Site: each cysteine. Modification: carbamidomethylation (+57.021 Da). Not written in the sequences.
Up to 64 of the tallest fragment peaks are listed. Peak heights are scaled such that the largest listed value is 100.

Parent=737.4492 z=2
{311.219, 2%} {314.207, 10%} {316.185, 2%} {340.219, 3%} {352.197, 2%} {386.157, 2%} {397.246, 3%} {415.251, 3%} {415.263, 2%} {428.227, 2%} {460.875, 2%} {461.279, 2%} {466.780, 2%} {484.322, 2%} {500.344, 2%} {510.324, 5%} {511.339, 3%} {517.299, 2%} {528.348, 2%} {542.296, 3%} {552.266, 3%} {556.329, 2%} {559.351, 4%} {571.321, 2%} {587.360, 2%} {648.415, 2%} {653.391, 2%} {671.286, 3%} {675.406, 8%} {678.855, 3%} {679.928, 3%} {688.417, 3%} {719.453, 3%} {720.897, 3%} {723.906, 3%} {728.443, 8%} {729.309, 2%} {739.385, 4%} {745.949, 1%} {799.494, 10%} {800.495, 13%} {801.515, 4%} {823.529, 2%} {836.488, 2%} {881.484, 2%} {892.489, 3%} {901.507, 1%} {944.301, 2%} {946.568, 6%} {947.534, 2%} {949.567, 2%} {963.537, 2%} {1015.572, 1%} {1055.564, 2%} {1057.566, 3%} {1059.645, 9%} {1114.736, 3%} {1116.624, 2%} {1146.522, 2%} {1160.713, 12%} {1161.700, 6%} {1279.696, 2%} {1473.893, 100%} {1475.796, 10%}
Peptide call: VK[hydroxyisobutyryl]TLFPLTEVIK - 40%
Measured neutral mass: 1472.884 Da
Ions assigned:
799.49 → y7
946.57 → y8 +F
1059.65 → y9 +L
1160.71 → y10 +T
314.21 → b2 +VK[hydroxyisobutyryl]
415.25 → b3 +T
528.35 → b4 +L
675.41 → b5 +F
397.25 → b3-H2O
510.32 → b4-H2O
500.34 → a4
728.44 → precursor-H2O++
1473.89 → precursor
653.39 → PLTEVI internal

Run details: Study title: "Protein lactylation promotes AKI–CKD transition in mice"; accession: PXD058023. Sample: Mus musculus. enzyme=trypsin. Instrument for these spectra: timsTOF Pro. Note that fragments of known charge are reported as if singly charged.